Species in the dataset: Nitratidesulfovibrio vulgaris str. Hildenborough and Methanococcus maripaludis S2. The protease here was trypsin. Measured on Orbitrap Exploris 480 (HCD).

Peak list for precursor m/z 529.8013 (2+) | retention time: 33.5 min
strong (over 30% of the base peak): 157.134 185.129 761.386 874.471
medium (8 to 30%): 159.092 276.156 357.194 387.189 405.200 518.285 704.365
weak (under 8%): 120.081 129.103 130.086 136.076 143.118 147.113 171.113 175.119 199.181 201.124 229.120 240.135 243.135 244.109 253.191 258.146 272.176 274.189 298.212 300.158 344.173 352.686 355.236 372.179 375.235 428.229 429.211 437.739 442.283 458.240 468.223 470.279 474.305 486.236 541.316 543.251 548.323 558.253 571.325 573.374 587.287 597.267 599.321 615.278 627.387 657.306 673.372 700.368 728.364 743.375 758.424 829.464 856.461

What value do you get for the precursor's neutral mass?
First m/z − 1.00728, then × 2: 1057.588 Da.

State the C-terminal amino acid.
The residue is lysine (K).

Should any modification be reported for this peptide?
The answer is no.

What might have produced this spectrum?
AIIGWLEEK (secure)

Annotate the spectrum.
y1 147.113
y2 276.156
y3 405.200
y4 518.285
y5 704.365
y5 2+ 352.686
y6 761.386
y7 874.471
y7 2+ 437.739
b2 185.129
b3 298.212
b4 355.236
b5 541.316
y1-H2O 129.103
y1-NH3 130.086
y2-H2O 258.146
y3-H2O 387.189
y5-NH3 2+ 344.173
y6-H2O 743.375
y7-H2O 856.461
a2 157.134
internal IG-CO 143.118
internal IG 171.113
internal LE 243.135
internal GW 244.109
internal IGW 357.194
internal LEE 372.179
internal IIGW 470.279
internal GWLE 486.236
W immonium 159.092

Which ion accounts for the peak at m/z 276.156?
Peak at m/z 276.156, assigned y2: the last 2 residues (EK), charge 1+.

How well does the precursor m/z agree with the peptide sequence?
The mass error is +6.8 ppm, as the calculated m/z is 529.7977.

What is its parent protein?
Ribosomal silencing factor RsfS (rsfS, Q72BL7, Nitratidesulfovibrio vulgaris), residues 19 to 27.